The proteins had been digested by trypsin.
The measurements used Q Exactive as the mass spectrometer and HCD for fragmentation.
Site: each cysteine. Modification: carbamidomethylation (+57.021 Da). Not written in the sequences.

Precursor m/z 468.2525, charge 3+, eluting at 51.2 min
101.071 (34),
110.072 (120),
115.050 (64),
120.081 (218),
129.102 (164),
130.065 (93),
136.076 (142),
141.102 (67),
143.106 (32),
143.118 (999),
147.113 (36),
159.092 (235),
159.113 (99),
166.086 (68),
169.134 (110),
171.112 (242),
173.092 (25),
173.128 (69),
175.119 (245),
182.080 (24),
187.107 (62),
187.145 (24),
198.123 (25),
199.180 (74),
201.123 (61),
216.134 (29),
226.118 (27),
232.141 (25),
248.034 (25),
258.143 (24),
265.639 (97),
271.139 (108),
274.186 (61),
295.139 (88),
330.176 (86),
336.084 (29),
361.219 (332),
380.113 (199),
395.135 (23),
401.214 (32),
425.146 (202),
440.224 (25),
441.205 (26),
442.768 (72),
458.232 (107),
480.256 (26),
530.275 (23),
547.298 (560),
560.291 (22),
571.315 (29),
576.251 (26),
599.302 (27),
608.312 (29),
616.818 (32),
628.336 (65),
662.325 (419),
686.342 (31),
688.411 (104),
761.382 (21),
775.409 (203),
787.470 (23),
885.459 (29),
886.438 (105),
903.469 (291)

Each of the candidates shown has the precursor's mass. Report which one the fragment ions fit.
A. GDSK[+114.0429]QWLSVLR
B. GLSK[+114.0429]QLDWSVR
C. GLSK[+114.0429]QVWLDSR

Selected: B, GLSK[+114.0429]QLDWSVR. Matching b and y ions: 1 for A, 11 for B and 8 for C.

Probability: 0.99
Fragment matches: immonium Q at 101.071, a2 at 143.118, immonium W at 159.092, int(SV-CO) at 159.113, b2 at 171.112, int(LS-CO) at 173.128, y1 at 175.119, int(SV) at 187.107, int(LS) at 201.123, b3 at 258.143, y4-NH3++ at 265.639, y2 at 274.186, int(SK[+114.0429]) at 330.176, y3 at 361.219, int(SK[+114.0429]Q-H2O) at 440.224, int(SK[+114.0429]Q) at 458.232, y4-NH3 at 530.275, y4 at 547.298, int(LSK[+114.0429]Q) at 571.315, y9-NH3++ at 608.312, y9++ at 616.818, b5 at 628.336, y5 at 662.325, y6 at 775.409, y7-H2O at 885.459, y7-NH3 at 886.438, y7 at 903.469